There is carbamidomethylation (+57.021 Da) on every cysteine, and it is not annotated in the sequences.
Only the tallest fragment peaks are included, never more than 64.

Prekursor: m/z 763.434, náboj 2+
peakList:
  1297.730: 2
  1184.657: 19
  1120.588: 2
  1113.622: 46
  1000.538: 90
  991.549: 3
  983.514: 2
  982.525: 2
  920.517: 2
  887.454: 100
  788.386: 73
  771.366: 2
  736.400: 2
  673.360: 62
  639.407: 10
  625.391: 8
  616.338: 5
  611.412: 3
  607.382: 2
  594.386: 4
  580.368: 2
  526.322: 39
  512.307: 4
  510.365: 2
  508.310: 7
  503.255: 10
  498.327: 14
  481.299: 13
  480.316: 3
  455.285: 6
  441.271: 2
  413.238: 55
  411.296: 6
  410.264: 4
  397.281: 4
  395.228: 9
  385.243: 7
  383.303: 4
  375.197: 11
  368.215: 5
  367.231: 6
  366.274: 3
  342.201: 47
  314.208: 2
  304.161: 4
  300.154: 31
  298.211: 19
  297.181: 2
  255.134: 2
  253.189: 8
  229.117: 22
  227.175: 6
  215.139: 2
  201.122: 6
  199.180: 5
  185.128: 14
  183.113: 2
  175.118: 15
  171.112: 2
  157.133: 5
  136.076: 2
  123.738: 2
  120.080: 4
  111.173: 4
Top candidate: LDLALLVDGLQAER 99%
Monoisotopic mass: 1524.8512 Da
Bonds covered: 12 of 13
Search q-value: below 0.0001
From protein: Sulfate adenylyltransferase subunit 1 (cysN, Q8X7X7)
Position in protein: 76-89
Species: Escherichia coli
Stretches of unproven order: L1-D2
Ion assignments:
157.133: LA-CO internal
175.118: y1
185.128: LA internal
199.180: LL-CO internal
201.122: a2
227.175: LL internal
229.117: b2
298.211: LAL internal
300.154: DLA internal
304.161: y2
314.208: a3
342.201: b3
375.197: y3
385.243: a4
395.228: b4-H2O
397.281: ALLV internal
411.296: LALL internal
413.238: b4
441.271: LLVD internal
498.327: a5
503.255: y4
508.310: b5-H2O
526.322: b5
611.412: a6
616.338: y5
639.407: b6
673.360: y6
771.366: y7-NH3
788.386: y7
887.454: y8
982.525: y9-H2O
983.514: y9-NH3
1000.538: y9
1113.622: y10
1184.657: y11
1297.730: y12
Probably mixed in: IGSFEAALLAYVDR (2+), giving b2 171.112, y6 736.400, y8 920.517, y9 991.549, y10 1120.588

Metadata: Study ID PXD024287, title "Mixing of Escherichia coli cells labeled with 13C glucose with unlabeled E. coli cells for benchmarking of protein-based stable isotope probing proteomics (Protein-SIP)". The sample originates from Escherichia coli. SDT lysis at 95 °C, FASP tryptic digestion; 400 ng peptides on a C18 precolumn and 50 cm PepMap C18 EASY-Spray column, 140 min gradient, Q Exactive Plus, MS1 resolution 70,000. Sample conditions: strain: K-12; material: cell pellet; medium: M9 minimal medium with glucose. The proteins were cleaved with trypsin. MS/MS on Q Exactive Plus, fragmentation by HCD.